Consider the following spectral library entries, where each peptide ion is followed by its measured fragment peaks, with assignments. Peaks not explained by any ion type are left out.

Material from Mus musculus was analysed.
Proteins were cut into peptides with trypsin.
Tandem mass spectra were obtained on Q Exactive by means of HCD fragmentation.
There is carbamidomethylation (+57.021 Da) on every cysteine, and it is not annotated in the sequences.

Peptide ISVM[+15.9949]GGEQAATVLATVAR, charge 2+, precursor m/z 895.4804
169.097|0.12 int SV-H2O
175.118|0.37 y1
183.112|0.15 b2-H2O
187.108|0.14 int SV
201.123|0.36 b2
205.063|0.14 int M[+15.9949]G
246.155|0.16 y2
247.109|0.17 int VM[+15.9949]
282.179|0.28 b3-H2O
345.223|0.19 y3
446.270|0.31 y4
517.308|0.40 y5
630.393|0.35 y6
729.460|0.20 y7
830.509|0.80 y8
901.544|1.00 y9
972.583|0.91 y10
1100.641|0.74 y11
1229.686|0.23 y12
1286.707|0.34 y13
1343.730|0.92 y14
1426.753|0.18 y15-CH4SO
Reliability: 99%

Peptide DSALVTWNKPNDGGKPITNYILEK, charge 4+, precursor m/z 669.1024
185.055|0.56 b2-H2O
185.128|0.10 int AL
185.164|0.13 int LV-CO
186.123|0.08 int GK
201.122|0.07 int VT
203.065|0.15 b2
211.143|0.10 int PI
213.158|0.09 int LV
216.097|0.05 int TN
243.144|0.13 int NK
256.092|1.00 b3-H2O
258.144|0.12 y2-H2O
260.139|0.24 int TW-CO
274.102|0.53 b3
276.154|0.11 y2
288.133|0.20 int TW
301.128|0.06 int WN
359.191|0.06 a4
379.159|0.06 int TNY
387.186|0.24 b4
389.238|0.15 y3
391.195|0.06 int NYI
402.175|0.06 int TWN
492.243|0.05 int ITNY
502.322|0.07 y4
545.810|0.14 y9++
569.266|0.32 int PNDGGK
589.297|0.11 int PITNY
666.876|0.05 y12++
702.379|0.08 int PITNYI
730.047|0.09 y19+++
779.418|0.06 y6
829.938|0.34 y15++
880.473|0.23 y7
893.981|0.05 y16++
951.005|0.11 y17++
993.555|0.06 y8
1090.613|0.65 y9
1094.562|0.07 y19++
Reliability: 99%